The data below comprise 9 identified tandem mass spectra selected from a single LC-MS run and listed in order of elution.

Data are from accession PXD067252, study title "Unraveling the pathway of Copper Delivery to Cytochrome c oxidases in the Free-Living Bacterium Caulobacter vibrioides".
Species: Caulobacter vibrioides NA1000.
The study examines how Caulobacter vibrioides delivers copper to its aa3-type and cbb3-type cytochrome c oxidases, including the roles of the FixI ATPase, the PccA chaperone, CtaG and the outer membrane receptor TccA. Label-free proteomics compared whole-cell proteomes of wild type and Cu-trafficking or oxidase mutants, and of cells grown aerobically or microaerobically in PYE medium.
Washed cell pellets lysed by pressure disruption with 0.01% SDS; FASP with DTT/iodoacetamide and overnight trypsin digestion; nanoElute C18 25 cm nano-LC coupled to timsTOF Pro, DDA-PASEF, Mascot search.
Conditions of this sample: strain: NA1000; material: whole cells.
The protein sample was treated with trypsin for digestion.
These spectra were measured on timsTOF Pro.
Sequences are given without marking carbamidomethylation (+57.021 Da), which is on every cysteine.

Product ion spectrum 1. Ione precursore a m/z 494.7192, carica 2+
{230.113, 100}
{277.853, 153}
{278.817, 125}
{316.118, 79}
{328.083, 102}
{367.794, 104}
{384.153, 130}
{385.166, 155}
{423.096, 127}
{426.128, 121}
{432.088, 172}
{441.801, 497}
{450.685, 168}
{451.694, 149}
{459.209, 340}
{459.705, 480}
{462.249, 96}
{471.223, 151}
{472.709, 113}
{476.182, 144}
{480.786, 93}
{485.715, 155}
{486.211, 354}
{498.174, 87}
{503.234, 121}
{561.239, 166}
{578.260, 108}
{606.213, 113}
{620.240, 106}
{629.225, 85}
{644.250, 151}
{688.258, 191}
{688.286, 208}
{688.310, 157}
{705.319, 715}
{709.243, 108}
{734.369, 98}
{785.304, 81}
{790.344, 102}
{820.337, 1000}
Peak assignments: 705.319 y6, 820.337 y7, 459.209 y8^2, 688.286 y6-NH3, 450.685 y8-NH3^2, 485.715 precursor-H2O^2, 486.211 precursor-NH3^2
Possible peptides:
* APDQDDTAR, 90%

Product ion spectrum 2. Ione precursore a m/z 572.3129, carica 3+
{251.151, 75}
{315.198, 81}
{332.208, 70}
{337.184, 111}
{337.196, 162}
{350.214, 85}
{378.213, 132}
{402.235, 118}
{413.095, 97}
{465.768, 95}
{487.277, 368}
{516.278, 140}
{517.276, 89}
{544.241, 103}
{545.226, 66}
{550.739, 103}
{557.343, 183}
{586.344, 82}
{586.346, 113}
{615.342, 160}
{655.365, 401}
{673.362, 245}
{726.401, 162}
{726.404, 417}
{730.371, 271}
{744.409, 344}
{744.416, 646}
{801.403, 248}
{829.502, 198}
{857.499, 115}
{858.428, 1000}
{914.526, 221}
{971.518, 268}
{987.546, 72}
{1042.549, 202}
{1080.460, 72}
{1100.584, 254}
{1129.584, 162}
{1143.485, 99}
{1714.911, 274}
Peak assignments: 315.198 y3, 402.235 y4, 516.278 y5, 615.342 y6, 730.371 y7, 801.403 y8, 858.428 y9, 971.518 y10, 1042.549 y11, 1129.584 y12, 251.151 b2, 350.214 b3, 487.277 b4, 586.346 b5, 337.196 b6^2, 744.416 b7, 857.499 b8, 914.526 b9, 1100.584 b11, 332.208 b3-H2O, 655.365 b6-H2O, 726.404 b7-H2O, 829.502 a8, 1714.911 precursor
Possible peptides:
* HLVHVSAIGADVNSPAK, 99%

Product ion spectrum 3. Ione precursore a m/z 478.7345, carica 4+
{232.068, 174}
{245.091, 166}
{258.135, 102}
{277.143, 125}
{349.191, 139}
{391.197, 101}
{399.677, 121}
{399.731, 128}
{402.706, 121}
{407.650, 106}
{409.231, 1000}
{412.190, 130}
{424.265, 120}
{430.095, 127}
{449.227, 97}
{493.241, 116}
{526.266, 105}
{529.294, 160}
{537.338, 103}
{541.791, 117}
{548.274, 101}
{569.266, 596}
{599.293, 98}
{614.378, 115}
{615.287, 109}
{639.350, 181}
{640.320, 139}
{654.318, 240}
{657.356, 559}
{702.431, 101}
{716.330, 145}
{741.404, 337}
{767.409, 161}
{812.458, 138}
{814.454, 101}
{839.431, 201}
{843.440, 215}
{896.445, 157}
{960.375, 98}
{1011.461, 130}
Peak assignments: 409.231 y3, 569.266 y4, 716.330 y5, 839.431 b8, 424.265 internal RPVA
Possible peptides:
* GKDDRPVALEDFCPHR, 90%

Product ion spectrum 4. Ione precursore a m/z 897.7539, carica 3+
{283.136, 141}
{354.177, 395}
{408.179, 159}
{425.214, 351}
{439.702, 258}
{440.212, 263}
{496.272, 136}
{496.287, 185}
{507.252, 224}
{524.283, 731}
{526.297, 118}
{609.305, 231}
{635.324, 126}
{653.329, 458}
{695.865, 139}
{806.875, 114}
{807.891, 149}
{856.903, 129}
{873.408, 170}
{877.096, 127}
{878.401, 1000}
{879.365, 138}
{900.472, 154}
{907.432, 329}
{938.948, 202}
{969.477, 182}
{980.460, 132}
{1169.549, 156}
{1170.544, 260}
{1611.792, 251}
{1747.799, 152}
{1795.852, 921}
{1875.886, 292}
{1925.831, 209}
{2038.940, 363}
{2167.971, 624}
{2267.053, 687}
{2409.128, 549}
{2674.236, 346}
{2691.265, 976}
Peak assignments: 609.305 y5, 878.401 y8, 439.702 y8^2, 1747.799 y17, 1875.886 y19, 2038.940 y20, 2167.971 y21, 2267.053 y22, 1169.549 y23^2, 2409.128 y24, 283.136 b3, 354.177 b4, 425.214 b5, 524.283 b6, 653.329 b7, 873.408 b9, 856.903 b18^2, 907.432 b19^2, 507.252 b6-NH3, 635.324 b7-H2O, 1795.852 b19-H2O, 496.287 a6, 2691.265 precursor
Possible peptides:
* GPQAAVEYGAAHGALAM[+15.9949]TTPGDTSM[+15.9949]VR, 85%
* something else, 15%

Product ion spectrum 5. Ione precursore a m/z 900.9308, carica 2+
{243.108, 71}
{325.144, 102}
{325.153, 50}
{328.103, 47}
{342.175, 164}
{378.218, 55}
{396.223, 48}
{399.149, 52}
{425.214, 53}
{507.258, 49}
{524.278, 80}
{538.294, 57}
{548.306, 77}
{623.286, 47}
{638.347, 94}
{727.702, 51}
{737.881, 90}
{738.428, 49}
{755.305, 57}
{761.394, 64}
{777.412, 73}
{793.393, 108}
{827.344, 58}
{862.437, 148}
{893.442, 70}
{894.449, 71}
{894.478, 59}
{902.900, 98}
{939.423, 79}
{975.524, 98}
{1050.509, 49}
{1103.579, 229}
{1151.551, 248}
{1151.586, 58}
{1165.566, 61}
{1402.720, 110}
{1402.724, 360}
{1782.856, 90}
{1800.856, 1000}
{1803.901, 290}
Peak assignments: 761.394 y7, 862.437 y8, 975.524 y9, 1103.579 y11, 1402.720 y14, 399.149 b4, 755.305 b8, 939.423 b10, 1800.856 precursor
Possible peptides:
* DPDAPAMGALTGTQTQAR, 90%

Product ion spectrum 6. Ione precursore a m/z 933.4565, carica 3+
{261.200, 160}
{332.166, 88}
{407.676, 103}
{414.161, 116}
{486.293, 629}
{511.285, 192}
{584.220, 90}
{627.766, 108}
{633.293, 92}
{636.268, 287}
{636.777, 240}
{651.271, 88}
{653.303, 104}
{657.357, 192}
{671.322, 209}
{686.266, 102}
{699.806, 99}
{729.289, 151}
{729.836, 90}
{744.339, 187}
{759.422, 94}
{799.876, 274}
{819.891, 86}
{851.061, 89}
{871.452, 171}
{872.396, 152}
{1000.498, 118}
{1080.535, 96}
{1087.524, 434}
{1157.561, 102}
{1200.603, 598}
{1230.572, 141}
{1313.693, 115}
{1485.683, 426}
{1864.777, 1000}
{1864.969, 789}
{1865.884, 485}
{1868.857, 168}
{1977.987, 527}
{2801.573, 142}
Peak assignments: 486.293 y4, 657.357 y6, 871.452 y8, 1000.498 y9, 1087.524 y10, 1200.603 y11, 1313.693 y12, 511.285 b5, 671.322 b6, 872.396 b9, 1485.683 b16, 653.303 b6-H2O
Possible peptides:
* ITPQACGGSATANGQALLSEDVGNPELK, 90%

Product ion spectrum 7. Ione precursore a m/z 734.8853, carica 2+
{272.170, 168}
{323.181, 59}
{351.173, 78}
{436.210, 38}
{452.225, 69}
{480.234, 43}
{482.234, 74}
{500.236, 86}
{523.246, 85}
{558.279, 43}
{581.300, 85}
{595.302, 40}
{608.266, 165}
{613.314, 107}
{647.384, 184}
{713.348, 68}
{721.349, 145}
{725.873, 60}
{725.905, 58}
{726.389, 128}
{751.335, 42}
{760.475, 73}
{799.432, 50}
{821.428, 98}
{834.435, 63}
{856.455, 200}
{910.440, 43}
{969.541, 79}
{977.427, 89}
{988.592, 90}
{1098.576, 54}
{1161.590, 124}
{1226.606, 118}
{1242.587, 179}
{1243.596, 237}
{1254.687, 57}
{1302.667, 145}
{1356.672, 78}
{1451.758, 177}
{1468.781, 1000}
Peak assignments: 272.170 y2, 799.432 y7, 856.455 y8, 969.541 y9, 1098.576 y10, 500.236 b5, 613.314 b6, 595.302 b6-H2O, 725.873 precursor-H2O^2
Possible peptides:
* IGAEEIGLALDDPR, 90%

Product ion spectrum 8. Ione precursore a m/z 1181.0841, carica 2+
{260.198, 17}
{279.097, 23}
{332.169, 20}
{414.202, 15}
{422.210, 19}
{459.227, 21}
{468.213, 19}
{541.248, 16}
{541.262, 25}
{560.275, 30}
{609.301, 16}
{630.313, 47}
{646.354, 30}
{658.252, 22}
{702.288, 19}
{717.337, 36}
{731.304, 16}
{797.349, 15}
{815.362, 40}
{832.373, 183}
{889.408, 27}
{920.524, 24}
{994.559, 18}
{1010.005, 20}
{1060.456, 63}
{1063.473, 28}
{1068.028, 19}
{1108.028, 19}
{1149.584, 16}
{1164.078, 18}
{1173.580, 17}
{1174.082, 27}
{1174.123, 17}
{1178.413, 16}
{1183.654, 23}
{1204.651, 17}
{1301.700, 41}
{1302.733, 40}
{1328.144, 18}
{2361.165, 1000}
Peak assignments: 260.198 y2, 1204.651 y11, 1301.700 y12, 630.313 b7, 717.337 b8, 832.373 b9, 1060.456 b11, 541.262 b6-H2O, 2361.165 precursor
Possible peptides:
* TGTAEVASDPMPPNASDSFIILK, 90%

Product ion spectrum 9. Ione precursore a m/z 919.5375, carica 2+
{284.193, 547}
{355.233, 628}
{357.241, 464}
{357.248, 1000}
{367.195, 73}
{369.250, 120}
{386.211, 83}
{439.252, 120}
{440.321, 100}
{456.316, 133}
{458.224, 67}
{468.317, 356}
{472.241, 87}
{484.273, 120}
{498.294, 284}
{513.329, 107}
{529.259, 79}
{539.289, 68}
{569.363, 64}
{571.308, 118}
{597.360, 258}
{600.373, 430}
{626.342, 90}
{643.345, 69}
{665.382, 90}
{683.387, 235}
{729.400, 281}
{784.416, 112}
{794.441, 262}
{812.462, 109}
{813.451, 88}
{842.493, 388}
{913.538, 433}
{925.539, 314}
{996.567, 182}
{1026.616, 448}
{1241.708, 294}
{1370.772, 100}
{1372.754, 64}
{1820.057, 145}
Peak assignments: 357.248 y3, 456.316 y4, 600.373 y6, 729.400 y7, 842.493 y8, 913.538 y9, 1026.616 y10, 1241.708 y12, 1370.772 y13, 813.451 y16^2, 284.193 b3, 355.233 b4, 468.317 b5, 597.360 b6, 812.462 b8, 925.539 b9, 996.567 b10, 794.441 b8-H2O, 440.321 a5, 569.363 a6, 369.250 internal IAAL, 458.224 internal LESQ
Possible peptides:
* VIAALESQLALESGVPLK, 99%